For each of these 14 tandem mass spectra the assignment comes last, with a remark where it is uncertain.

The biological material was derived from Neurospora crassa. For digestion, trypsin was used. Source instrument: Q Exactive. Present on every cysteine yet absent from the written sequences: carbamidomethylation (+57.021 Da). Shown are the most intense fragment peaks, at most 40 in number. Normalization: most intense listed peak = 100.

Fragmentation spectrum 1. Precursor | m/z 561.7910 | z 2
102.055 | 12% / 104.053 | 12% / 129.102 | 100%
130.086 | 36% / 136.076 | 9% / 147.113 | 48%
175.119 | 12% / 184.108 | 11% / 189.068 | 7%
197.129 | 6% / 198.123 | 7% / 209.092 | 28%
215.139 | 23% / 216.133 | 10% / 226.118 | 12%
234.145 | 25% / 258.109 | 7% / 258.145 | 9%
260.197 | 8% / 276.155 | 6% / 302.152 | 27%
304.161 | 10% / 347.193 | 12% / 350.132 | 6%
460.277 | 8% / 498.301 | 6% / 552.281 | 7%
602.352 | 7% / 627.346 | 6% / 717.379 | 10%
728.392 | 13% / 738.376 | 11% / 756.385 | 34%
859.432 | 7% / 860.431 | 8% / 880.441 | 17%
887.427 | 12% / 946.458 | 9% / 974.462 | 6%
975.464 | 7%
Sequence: NKYDAALAEK (0.99)
Fragment matches:
y1: 147.113
y2: 276.155
y3: 347.193
y4: 460.277
y6: 602.352
y7: 717.379
y8: 880.441
y1-H2O: 129.102
y1-NH3: 130.086
y2-H2O: 258.145
b2-NH3: 226.118
int DAA: 258.109
immonium E: 102.055
immonium Y: 136.076

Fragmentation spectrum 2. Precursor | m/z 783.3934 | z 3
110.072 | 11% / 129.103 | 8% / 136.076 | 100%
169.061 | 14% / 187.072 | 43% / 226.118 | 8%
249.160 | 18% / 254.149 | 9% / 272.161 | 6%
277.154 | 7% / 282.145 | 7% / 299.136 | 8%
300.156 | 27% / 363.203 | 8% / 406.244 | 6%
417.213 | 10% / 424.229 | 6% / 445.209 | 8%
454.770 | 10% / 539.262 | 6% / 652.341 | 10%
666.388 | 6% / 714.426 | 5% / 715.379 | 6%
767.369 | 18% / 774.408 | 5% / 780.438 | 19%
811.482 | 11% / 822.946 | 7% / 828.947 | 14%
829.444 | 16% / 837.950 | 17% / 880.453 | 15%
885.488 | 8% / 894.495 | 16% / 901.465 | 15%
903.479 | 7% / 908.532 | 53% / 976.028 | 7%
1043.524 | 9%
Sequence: EGLYLDIDRPST[+79.9663]PPGGIRPSK (0.65) / EGLYLDIDRPS[+79.9663]TPPGGIRPSK (0.25)
Fragment matches for the first candidate:
y7: 714.426
y8: 811.482
y8^2+: 406.244
y9: 908.532
y9^2+: 454.770
b2: 187.072
b3: 300.156
y1-H2O: 129.103
y13-H3PO4^2+: 666.388
y15-H3PO4^2+: 780.438
y16-H3PO4^2+: 837.950
y17-H3PO4^2+: 894.495
y18-H3PO4^2+: 976.028
b2-H2O: 169.061
b3-H2O: 282.145
b4-H2O: 445.209
a3: 272.161
int LY-CO: 249.160
int LY: 277.154
immonium Y: 136.076

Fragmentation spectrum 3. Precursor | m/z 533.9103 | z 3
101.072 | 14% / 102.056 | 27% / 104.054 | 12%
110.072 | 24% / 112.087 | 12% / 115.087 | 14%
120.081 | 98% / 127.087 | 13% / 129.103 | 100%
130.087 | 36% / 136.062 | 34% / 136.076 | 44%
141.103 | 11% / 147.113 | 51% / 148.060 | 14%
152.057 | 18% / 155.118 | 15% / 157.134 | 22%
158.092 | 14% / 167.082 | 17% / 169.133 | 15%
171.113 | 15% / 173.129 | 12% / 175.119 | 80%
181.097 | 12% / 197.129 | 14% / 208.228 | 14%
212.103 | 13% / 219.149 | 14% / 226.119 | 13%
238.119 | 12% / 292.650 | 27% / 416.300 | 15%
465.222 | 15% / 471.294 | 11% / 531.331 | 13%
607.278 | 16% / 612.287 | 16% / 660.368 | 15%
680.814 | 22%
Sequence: [-17.0265]-QRQS[+79.9663]FTEEDLKR (0.80) / [-17.0265]-QRQSFT[+79.9663]EEDLKR (0.20)
Fragment matches for the first candidate:
y1: 175.119
y3: 416.300
y4: 531.331
y5: 660.368
y1-NH3: 158.092
b4-H3PO4: 465.222
b5-H3PO4: 612.287
immonium Q: 101.072
immonium E: 102.056
immonium R-NH3: 112.087
immonium F: 120.081

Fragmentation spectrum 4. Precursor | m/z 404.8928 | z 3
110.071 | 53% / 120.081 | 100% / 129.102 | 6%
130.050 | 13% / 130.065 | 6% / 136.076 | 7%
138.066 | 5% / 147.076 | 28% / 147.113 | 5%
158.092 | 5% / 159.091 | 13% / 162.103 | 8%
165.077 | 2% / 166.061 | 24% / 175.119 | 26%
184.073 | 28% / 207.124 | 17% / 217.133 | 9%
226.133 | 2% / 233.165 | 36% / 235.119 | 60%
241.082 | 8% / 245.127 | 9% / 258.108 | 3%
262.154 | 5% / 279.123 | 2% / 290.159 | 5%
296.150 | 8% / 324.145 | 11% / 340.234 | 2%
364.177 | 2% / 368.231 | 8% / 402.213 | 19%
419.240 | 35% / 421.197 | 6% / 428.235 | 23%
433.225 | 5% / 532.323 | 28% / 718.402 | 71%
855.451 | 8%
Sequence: LFPHWLPFR (0.99)
Fragment matches:
y1: 175.119
y3: 419.240
y4: 532.323
y5: 718.402
y6^2+: 428.235
y1-NH3: 158.092
y3-NH3: 402.213
a2: 233.165
int PH-CO: 207.124
int FP-CO: 217.133
int PH: 235.119
int FP: 245.127
int HW-CO: 296.150
int HW: 324.145
int PHW: 421.197
immonium H: 110.071
immonium F: 120.081
immonium W: 159.091

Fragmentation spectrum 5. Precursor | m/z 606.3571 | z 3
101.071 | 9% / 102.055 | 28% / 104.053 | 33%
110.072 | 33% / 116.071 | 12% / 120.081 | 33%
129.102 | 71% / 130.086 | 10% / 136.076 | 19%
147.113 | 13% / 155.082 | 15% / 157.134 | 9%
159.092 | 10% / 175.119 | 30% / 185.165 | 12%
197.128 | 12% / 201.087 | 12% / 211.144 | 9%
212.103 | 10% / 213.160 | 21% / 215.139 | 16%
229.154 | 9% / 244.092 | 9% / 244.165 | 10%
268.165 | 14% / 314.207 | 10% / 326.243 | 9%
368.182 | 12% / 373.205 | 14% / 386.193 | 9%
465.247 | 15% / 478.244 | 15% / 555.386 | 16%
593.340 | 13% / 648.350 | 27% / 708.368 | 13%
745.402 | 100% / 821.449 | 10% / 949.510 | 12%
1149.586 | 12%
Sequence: KTIVLIAEGALDKFGNK (0.99)
Fragment matches:
y1: 147.113
y4: 465.247
y5: 593.340
y6: 708.368
y7: 821.449
y9: 949.510
y11: 1149.586
b5: 555.386
y1-H2O: 129.102
y1-NH3: 130.086
immonium E: 102.055
immonium F: 120.081

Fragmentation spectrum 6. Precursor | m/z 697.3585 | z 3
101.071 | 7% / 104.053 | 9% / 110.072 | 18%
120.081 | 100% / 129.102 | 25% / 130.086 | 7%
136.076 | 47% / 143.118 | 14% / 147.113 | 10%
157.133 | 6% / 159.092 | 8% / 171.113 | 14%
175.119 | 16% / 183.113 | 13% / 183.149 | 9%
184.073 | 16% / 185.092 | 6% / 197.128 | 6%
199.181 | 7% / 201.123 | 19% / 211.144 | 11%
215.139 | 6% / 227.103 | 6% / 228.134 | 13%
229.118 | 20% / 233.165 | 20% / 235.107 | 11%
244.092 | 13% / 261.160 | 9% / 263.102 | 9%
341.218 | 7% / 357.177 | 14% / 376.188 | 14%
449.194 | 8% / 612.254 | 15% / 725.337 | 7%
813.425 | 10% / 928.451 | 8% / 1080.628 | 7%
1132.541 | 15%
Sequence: LDFIINELGFDGGFNYKK (0.90)
Fragment matches:
y1: 147.113
y7: 813.425
y8: 928.451
y10: 1132.541
b2: 229.118
b3: 376.188
y1-H2O: 129.102
y1-NH3: 130.086
a2: 201.123
int LG-CO: 143.118
int LG: 171.113
int IN: 228.134
int FI-CO: 233.165
int DF-CO: 235.107
int NE: 244.092
int FI: 261.160
int DF: 263.102
int IIN: 341.218
int INE: 357.177
immonium F: 120.081
immonium Y: 136.076

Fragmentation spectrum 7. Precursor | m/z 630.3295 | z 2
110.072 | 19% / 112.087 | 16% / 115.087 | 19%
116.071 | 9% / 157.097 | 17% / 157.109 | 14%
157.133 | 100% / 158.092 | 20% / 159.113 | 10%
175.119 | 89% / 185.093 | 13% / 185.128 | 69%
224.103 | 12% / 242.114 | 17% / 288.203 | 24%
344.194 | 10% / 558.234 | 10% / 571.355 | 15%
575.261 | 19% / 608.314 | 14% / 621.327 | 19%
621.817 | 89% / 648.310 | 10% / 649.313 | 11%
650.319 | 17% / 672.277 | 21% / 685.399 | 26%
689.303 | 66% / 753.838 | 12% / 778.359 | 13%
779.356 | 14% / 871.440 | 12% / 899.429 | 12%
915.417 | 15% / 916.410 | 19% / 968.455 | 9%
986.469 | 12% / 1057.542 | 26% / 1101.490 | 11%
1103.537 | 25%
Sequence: RGTMENPISVR (0.99)
Fragment matches:
y1: 175.119
y5: 571.355
y6: 685.399
y10: 1103.537
b5: 575.261
b6: 689.303
b8: 899.429
b9: 986.469
y1-H2O: 157.109
y1-NH3: 158.092
y3-NH3: 344.194
b5-NH3: 558.234
b6-NH3: 672.277
b9-H2O: 968.455
a8: 871.440
precursor-H2O^2+: 621.327
precursor-NH3^2+: 621.817
immonium R-NH3: 112.087

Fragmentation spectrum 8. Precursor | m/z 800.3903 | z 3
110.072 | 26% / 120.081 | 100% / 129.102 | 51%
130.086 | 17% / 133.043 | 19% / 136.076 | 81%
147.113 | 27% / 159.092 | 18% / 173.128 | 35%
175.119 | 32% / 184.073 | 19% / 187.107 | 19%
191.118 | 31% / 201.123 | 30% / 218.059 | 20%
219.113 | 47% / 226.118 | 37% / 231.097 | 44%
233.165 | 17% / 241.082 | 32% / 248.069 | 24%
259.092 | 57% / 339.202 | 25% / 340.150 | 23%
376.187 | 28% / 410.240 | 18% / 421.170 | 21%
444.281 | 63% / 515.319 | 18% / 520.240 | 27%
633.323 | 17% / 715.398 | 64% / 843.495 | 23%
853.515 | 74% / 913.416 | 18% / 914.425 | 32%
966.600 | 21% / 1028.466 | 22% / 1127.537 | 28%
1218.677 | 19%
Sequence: EEVSCLGCVFFEVKPQTLEK (0.90)
Fragment matches:
y1: 147.113
y6: 715.398
y7: 843.495
y10: 1218.677
b2: 259.092
y1-H2O: 129.102
y1-NH3: 130.086
b2-H2O: 241.082
b3-H2O: 340.150
a2: 231.097
int FEV: 376.187
immonium F: 120.081
immonium C(cam): 133.043

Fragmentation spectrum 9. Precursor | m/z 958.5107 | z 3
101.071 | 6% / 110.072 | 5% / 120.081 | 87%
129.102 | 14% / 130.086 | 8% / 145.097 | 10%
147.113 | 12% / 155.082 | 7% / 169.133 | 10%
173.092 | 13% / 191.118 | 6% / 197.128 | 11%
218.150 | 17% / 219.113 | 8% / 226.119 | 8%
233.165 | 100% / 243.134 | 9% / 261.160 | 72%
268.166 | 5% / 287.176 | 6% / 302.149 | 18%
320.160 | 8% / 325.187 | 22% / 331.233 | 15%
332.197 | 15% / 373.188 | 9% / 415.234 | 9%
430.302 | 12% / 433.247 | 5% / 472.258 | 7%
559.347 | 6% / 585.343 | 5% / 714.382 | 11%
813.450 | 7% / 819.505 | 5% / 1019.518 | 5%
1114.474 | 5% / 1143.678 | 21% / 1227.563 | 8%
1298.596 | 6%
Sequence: LFATAGTADFLQEHDIPVQFLEVLAK (0.90)
Fragment matches:
y1: 147.113
y2: 218.150
y3: 331.233
y4: 430.302
y5: 559.347
y7: 819.505
y10: 1143.678
b2: 261.160
b3: 332.197
b4: 433.247
y1-H2O: 129.102
y1-NH3: 130.086
b4-H2O: 415.234
a2: 233.165
int AT-CO: 145.097
int AT-H2O: 155.082
int PV-CO: 169.133
int AT: 173.092
int FA-CO: 191.118
int PV: 197.128
int FA: 219.113
int LE: 243.134
int FAT-H2O: 302.149
int FAT: 320.160
int PVQ: 325.187
int PVQF: 472.258
int PVQFL: 585.343
int PVQFLE: 714.382
immonium Q: 101.071
immonium H: 110.072
immonium F: 120.081

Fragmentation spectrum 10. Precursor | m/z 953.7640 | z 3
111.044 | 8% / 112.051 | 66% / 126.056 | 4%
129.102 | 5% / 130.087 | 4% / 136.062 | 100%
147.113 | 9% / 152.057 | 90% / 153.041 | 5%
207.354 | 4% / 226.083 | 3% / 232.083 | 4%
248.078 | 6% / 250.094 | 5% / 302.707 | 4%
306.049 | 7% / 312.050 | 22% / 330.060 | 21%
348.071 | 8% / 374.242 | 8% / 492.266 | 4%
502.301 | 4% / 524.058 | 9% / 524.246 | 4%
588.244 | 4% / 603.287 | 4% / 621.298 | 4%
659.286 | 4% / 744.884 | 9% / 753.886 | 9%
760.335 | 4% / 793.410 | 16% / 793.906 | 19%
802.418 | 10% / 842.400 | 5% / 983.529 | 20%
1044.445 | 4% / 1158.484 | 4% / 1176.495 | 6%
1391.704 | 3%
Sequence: TM[+15.9949]THTATSNTNPPPS[+79.9663]NQPQQQQGGIK (0.90)
Fragment matches:
y1: 147.113
y4: 374.242
y5: 502.301
y9: 983.529
y9^2+: 492.266
y15^2+: 842.400
b5: 588.244
b6: 659.286
b7: 760.335
b11: 1176.495
y1-H2O: 129.102
y1-NH3: 130.087
y13-H3PO4: 1391.704
y14-H3PO4^2+: 744.884
y15-H3PO4^2+: 793.410
b5-CH4SO: 524.246
b10-H2O: 1044.445
b11-H2O: 1158.484
y15-H3PO4^2+ iso1: 793.906

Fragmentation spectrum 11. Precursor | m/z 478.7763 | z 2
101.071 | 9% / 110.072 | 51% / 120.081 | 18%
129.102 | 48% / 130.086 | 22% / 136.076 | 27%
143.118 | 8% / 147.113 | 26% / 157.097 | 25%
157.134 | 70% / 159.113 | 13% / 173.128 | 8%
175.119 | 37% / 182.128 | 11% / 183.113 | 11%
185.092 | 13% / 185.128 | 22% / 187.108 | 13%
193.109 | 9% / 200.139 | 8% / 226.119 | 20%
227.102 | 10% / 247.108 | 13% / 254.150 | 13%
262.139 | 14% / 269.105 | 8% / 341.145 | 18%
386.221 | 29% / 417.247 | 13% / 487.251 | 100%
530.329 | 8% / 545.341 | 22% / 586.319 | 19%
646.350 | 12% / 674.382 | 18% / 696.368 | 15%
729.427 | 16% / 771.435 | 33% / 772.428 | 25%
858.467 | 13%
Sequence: ALSVVPQDK (0.99)
Fragment matches:
y1: 147.113
y2: 262.139
y4: 487.251
y5: 586.319
y7: 772.428
b2: 185.128
y1-H2O: 129.102
y1-NH3: 130.086
b3-H2O: 254.150
a2: 157.134
int PQD: 341.145
immonium Q: 101.071

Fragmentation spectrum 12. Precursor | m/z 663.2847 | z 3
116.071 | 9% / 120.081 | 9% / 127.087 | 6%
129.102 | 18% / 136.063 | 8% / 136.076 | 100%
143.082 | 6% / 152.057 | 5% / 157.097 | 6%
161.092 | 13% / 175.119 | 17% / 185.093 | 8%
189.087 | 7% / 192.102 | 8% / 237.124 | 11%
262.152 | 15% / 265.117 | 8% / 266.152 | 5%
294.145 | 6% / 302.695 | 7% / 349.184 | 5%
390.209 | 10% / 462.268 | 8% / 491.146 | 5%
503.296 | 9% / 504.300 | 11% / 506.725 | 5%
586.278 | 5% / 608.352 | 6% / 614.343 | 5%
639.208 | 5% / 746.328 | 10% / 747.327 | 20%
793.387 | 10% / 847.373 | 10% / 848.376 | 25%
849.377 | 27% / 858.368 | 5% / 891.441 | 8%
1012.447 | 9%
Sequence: TSPS[+79.9663]QTSSIKS[+79.9663]FDLSSR (0.25) / TSPSQTSS[+79.9663]IKS[+79.9663]FDLSSR (0.15) / TSPSQTS[+79.9663]SIKS[+79.9663]FDLSSR (0.15) / TS[+79.9663]PSQTSSIKS[+79.9663]FDLSSR (0.15)
Fragment matches for the first candidate:
y1: 175.119
y2: 262.152
y3: 349.184
y4: 462.268
b2: 189.087
y7-H3PO4: 793.387
a2: 161.092
immonium F: 120.081

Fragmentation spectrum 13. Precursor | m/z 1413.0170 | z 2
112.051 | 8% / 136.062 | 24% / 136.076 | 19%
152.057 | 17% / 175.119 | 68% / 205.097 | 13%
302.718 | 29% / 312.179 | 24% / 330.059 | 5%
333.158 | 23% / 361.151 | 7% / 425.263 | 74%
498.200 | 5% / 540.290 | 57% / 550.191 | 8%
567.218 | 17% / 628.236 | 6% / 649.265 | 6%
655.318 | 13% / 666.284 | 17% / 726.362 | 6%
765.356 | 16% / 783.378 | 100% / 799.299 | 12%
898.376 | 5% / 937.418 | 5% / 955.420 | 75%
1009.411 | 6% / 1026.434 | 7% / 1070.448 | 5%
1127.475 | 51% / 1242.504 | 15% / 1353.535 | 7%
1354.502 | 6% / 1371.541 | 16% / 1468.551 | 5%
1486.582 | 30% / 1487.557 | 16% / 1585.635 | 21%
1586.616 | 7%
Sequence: GASYS[+79.9663]S[+79.9663]ENGQVVDEDGDGDGADDLHR (0.45) / GAS[+79.9663]YSS[+79.9663]ENGQVVDEDGDGDGADDLHR (0.25) / GAS[+79.9663]YS[+79.9663]SENGQVVDEDGDGDGADDLHR (0.20)
Fragment matches for the first candidate:
y1: 175.119
y2: 312.179
y3: 425.263
y4: 540.290
y5: 655.318
y6: 726.362
y7: 783.378
y9: 955.420
y10: 1070.448
y11: 1127.475
y12: 1242.504
y13: 1371.541
y14: 1486.582
y15: 1585.635
y7-H2O: 765.356
y9-H2O: 937.418
y13-H2O: 1353.535
y13-NH3: 1354.502
y14-H2O: 1468.551
y17-NH3^2+: 898.376
b4-H2O: 361.151
immonium Y: 136.076

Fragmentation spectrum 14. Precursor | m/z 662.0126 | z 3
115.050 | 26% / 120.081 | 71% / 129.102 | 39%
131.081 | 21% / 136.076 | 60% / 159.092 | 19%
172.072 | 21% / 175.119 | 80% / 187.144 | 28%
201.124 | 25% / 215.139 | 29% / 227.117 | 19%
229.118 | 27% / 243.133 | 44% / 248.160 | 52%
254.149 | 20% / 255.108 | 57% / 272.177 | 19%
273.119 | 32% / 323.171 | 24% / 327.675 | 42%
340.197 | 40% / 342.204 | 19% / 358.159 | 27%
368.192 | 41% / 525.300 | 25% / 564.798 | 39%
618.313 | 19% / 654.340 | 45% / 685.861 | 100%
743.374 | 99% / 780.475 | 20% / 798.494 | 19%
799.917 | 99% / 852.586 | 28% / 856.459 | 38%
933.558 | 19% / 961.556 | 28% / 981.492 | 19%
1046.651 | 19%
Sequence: GGGTLLDLEFLVDEHGRR (0.99)
Fragment matches:
y1: 175.119
y4: 525.300
y5: 654.340
y5^2+: 327.675
y9^2+: 564.798
y11^2+: 685.861
y12^2+: 743.374
y13^2+: 799.917
y14^2+: 856.459
b2: 115.050
b3: 172.072
b4: 273.119
b4-H2O: 255.108
b5-H2O: 368.192
int TL-CO: 187.144
int LD-CO: 201.124
int TL: 215.139
int LD: 229.118
int LE: 243.133
int LLD: 342.204
int DLE: 358.159
immonium F: 120.081